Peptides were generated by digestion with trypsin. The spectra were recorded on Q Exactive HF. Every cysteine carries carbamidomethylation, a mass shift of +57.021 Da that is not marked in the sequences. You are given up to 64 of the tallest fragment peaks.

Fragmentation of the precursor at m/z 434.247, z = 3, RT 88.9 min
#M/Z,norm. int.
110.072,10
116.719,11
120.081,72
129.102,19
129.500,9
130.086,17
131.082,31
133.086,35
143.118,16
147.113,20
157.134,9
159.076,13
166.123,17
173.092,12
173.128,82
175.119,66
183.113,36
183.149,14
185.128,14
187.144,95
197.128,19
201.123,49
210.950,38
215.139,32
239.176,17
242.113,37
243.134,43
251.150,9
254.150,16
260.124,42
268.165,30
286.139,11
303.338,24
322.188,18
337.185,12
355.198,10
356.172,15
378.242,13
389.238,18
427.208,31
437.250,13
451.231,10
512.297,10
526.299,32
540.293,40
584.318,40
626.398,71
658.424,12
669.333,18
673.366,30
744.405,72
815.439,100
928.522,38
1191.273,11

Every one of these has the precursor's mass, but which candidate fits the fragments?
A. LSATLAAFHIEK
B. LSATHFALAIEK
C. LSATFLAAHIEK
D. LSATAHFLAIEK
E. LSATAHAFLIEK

It's A: LSATLAAFHIEK. b and y ions that find a matching peak: 9 for A, 4 for B, 5 for C, 4 for D and 4 for E.

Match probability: 99%
Assignments:
147.113	y1
389.238	y3
526.299	y4
673.366	y5
337.185	y5++
744.405	y6
815.439	y7
928.522	y8
201.123	b2
129.102	y1-H2O
130.086	y1-NH3
183.113	b2-H2O
254.150	b3-H2O
355.198	b4-H2O
173.128	a2
242.113	int SAT-H2O
260.124	int SAT
356.172	int AFH
427.208	int AAFH
110.072	Imm-H
120.081	Imm-F